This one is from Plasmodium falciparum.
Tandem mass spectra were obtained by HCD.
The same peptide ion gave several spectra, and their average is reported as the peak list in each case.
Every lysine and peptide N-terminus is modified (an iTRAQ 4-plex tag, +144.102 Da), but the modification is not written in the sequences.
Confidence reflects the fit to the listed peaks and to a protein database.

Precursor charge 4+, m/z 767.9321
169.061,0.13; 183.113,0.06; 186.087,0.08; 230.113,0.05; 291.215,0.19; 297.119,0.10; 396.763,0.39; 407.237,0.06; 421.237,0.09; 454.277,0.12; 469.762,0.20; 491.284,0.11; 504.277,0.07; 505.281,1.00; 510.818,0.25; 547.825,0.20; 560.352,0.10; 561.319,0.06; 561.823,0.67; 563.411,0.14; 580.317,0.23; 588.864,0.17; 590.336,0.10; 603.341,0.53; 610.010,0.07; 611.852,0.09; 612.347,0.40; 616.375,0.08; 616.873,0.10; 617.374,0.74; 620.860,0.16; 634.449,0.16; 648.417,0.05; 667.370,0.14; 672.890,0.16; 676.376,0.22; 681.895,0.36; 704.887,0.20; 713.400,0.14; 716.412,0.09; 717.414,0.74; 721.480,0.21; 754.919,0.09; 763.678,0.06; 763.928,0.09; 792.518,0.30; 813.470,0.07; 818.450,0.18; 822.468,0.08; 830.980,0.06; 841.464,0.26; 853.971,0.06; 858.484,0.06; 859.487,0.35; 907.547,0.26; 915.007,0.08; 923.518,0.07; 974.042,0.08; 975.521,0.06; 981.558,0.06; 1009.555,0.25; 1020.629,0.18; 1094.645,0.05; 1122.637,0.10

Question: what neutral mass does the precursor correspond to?
3067.699 Da. Working: subtract the proton mass 1.00728 from the m/z, then multiply by 4.

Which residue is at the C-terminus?
K, lysine.

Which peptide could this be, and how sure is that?
SPRPTSAPAITQGQVAEGGVLDASAKK, probability 0.99

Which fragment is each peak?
[(186.09, "int(QG)"), (230.11, "int(TQ)"), (291.22, "y1"), (396.76, "y5^2"), (421.24, "b7^2"), (454.28, "y6^2"), (469.76, "b8^2"), (505.28, "b9^2"), (510.82, "y7^2"), (560.35, "y8^2"), (561.82, "b10^2"), (563.41, "y2"), (588.86, "y9^2"), (603.34, "b11-H2O^2"), (612.35, "b11^2"), (617.37, "y10^2"), (634.45, "y3"), (667.37, "b12-H2O^2"), (672.89, "y11-H2O^2"), (676.38, "b12^2"), (681.90, "y11^2"), (704.89, "b13^2"), (717.41, "y12^2"), (721.48, "y4"), (763.68, "parent-NH3^4"), (763.93, "parent-NH3^4 iso1"), (792.52, "y5"), (813.47, "a7"), (818.45, "b15^2"), (822.47, "y14-NH3^2"), (830.98, "y14^2"), (841.46, "b7"), (853.97, "b16^2"), (859.49, "y15^2"), (907.55, "y6"), (915.01, "y16-NH3^2"), (923.52, "y16^2"), (974.04, "y17^2"), (981.56, "a9"), (1009.56, "b9"), (1020.63, "y7"), (1094.65, "a10"), (1122.64, "b10")]

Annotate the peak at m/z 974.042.
Ion: y17^2. m/z: 974.042. Corresponds to the last 17 residues (TQGQVAEGGVLDASAKK), charge 2+.

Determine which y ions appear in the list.
y1, y2, y3, y4, y5, y6, y7, y8, y9, y10, y11, y12, y14, y15, y16 and y17.

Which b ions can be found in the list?
b7, b8, b9, b10, b11, b12, b13, b15 and b16.